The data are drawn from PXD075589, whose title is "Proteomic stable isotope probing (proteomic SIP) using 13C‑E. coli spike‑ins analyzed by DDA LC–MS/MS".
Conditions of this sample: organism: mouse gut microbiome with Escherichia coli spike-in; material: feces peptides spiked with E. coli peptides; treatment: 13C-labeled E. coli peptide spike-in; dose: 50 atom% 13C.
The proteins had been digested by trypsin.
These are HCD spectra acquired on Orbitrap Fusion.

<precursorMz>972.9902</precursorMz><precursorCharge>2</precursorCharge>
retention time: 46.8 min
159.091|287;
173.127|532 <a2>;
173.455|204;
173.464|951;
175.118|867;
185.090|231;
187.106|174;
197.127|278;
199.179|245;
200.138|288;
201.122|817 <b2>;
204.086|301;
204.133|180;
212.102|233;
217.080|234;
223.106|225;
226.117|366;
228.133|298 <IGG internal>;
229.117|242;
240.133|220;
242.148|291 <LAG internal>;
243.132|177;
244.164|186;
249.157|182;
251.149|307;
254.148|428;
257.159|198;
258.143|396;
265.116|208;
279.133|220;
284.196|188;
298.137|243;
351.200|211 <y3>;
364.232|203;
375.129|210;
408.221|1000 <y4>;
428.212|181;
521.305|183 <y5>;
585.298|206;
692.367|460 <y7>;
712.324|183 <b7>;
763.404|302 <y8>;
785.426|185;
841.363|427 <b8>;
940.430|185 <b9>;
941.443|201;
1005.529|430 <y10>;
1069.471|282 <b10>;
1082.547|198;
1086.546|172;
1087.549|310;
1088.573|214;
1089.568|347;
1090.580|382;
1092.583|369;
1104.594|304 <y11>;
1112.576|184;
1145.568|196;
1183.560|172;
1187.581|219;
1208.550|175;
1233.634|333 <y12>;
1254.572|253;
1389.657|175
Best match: SITTDGHEVELAGNIGGFK (high, 99%)
Calculated monoisotopic mass: 1943.9589 Da; Precursor error: +3.6 ppm; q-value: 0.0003; Stretches of unproven order: S1-I2, T3-H7, G13-N14, G17-K19